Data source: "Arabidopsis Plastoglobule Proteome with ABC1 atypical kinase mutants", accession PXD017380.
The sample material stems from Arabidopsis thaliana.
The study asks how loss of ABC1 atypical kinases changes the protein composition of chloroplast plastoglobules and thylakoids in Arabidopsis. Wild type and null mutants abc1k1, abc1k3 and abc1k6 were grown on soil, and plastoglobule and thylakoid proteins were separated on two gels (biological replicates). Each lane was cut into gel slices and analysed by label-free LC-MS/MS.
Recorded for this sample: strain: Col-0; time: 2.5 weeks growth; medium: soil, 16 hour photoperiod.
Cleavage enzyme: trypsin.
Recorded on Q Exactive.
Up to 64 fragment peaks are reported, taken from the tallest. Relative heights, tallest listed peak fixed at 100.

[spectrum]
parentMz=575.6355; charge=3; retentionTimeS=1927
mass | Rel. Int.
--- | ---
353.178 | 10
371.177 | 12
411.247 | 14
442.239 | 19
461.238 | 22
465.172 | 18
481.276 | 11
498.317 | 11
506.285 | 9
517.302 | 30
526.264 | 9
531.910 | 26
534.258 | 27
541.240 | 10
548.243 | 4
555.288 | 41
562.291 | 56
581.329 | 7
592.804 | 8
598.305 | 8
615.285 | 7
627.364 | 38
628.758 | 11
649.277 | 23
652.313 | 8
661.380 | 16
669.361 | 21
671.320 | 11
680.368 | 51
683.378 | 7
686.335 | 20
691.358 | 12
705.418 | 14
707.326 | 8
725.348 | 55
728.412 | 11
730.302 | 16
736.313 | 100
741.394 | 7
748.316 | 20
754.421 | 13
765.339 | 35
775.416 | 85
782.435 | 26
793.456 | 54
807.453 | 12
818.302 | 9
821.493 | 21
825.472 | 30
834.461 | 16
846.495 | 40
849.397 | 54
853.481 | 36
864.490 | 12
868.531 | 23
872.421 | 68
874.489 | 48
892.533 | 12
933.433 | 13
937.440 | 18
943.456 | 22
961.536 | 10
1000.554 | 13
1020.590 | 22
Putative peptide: VKPGESALAFYTAENK [probable]
Precursor error: +3.8 ppm
Share of listed intensity explained: 22%
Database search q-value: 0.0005
Protein match: Cytochrome c oxidase assembly protein COX11, mitochondrial (COX11, Q8GWR0)
Protein's organism: Arabidopsis thaliana
Ions assigned: y4 at 461.24; y10-H2O++ at 555.29; y5 at 562.29; b7 at 669.36; y6 at 725.35; b9 at 853.48; y7 at 872.42; y8 at 943.46; b10 at 1000.55
Apparently also in the isolation window: EKYETNPALYGELAK (3+), giving y5 at 517.30; y6 at 680.37; y8 at 864.49; b8 at 933.43; y9 at 961.54